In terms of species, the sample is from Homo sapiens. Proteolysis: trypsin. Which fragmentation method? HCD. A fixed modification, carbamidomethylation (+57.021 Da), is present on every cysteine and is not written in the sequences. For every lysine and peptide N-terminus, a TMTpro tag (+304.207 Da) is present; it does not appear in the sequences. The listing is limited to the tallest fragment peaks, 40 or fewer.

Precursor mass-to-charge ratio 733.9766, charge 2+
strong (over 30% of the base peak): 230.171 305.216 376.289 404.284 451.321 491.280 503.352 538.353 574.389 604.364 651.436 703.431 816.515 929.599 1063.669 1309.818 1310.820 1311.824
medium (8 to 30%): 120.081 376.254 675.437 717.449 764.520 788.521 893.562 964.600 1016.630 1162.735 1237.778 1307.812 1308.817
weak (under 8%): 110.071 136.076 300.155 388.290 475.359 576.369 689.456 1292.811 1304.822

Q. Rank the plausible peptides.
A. VVAEILSK
P(correct): 0.99

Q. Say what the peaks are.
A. y1 at 451.321, y2 at 538.353, y3 at 651.436, y4 at 764.520, y5 at 893.562, y6 at 964.600, y7 at 1063.669, b1 at 404.284, b2 at 503.352, b3 at 574.389, b4 at 703.431, b5 at 816.515, b6 at 929.599, b7 at 1016.630, a1 at 376.289, a2 at 475.359, a4 at 675.437, a5 at 788.521, VAE internal at 300.155, tag ion at 305.216

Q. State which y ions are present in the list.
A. y1, y2, y3, y4, y5, y6 and y7.

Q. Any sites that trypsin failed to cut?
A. Missed cleavages: none.

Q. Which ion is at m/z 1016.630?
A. At m/z 1016.630 the ion is b7, which denotes the first 7 residues (VVAEILS), charge 1+.